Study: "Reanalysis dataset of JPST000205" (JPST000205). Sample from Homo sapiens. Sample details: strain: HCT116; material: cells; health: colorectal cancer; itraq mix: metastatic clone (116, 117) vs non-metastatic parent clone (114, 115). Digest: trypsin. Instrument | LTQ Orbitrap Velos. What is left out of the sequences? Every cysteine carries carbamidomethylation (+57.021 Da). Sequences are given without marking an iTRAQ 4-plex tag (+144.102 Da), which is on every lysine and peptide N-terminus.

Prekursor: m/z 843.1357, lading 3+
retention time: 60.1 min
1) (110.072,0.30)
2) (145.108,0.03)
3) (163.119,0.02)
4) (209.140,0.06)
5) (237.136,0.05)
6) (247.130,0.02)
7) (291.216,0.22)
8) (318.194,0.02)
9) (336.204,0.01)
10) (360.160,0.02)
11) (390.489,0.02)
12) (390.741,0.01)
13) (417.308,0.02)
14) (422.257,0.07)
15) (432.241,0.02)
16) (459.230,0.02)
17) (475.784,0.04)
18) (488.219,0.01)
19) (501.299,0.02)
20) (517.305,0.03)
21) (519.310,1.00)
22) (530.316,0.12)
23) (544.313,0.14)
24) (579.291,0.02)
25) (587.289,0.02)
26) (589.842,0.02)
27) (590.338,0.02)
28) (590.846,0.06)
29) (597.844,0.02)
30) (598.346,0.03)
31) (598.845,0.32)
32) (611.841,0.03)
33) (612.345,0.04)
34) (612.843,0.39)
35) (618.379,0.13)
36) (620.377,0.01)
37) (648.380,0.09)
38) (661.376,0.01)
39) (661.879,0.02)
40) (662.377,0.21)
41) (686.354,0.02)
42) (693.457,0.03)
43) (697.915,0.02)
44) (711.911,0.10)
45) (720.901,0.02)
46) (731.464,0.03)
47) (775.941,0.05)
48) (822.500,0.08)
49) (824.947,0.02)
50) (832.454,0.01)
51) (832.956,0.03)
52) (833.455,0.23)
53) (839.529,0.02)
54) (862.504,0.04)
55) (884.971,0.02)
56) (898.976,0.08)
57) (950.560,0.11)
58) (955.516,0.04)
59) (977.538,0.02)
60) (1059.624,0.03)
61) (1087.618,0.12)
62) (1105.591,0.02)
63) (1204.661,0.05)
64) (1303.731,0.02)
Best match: KLYEQHHVVQDMLVPMK
Certainty: confident
Lower-ranked matches: none
Formula: C106[13C]9H187N28[15N]3O28S2
Theoretical neutral mass: 2526.3816 Da
Precursor mass error: +1.4 ppm
Matched intensity: 78%
Cleavages seen: 15 of 16
Observed mass: 2526.385 Da
Stretches of unproven order: L2-Y3
Labelled peaks: 519.310 -> y3, 612.843 -> b7²⁺, 110.072 -> immonium H, 833.455 -> b11²⁺, 291.216 -> y1, 662.377 -> b8²⁺, 544.313 -> b6²⁺, 618.379 -> y4, 1087.618 -> b6, 950.560 -> b5, 711.911 -> b9²⁺, 822.500 -> b4, 898.976 -> b12²⁺, 422.257 -> y2, 209.140 -> int(HV-CO), 237.136 -> int(HV), 775.941 -> b10²⁺, 1204.661 -> y9, 862.504 -> y6, 475.784 -> b5²⁺, 955.516 -> b13²⁺, 1059.624 -> a6, 731.464 -> y5, 693.457 -> b3, 145.108 -> tag ion, 417.308 -> b1, 720.901 -> y11²⁺, 977.538 -> y7, 501.299 -> y3-H2O, 1303.731 -> y10, 459.230 -> int(DMLV), 824.947 -> b11-NH3²⁺, 1105.591 -> y8, 360.160 -> int(DML), 488.219 -> int(QDML), 336.204 -> int(HVV)